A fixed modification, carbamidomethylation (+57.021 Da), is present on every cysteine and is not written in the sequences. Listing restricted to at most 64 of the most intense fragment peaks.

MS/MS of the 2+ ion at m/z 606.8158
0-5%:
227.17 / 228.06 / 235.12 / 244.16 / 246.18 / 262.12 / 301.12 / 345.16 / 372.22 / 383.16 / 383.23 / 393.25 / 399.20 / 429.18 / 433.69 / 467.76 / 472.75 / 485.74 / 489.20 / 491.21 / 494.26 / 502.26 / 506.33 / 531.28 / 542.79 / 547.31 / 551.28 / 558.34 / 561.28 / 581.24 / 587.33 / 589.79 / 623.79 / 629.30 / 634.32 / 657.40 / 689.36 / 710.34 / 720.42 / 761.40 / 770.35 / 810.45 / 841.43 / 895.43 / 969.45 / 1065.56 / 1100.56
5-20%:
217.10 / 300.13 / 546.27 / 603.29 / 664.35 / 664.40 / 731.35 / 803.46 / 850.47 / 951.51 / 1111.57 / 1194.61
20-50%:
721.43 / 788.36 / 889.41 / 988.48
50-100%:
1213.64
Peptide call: FNTEGSALFVK - very strong, 99%
Molecular formula: C56H85N13O17
Precursor mass error: -1.3 ppm
Explained intensity: 17%
Bonds covered: 8 of 10
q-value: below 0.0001
From protein: Nucleotidyltransferase family protein (CCNA_01210, A0A0H3C7D9)
Protein positions: 176-186
Protein's organism: Caulobacter vibrioides
Order taken from the database: S6-A7, V10-K11
Fragment matches: 246.18 y2, 262.12 b2, 345.16 b3-18, 393.25 y3, 506.33 y4, 664.40 y6, 721.43 y7, 850.47 y8, 951.51 y9, 1065.56 y10

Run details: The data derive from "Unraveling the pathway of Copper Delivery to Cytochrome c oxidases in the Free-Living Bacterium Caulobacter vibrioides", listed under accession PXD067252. Sample from Caulobacter vibrioides NA1000. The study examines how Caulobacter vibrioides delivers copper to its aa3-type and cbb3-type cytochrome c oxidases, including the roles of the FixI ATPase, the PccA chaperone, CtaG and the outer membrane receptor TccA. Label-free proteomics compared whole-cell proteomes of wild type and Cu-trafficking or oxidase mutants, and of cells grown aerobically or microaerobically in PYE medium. enzyme=trypsin. MS instrument: timsTOF Pro.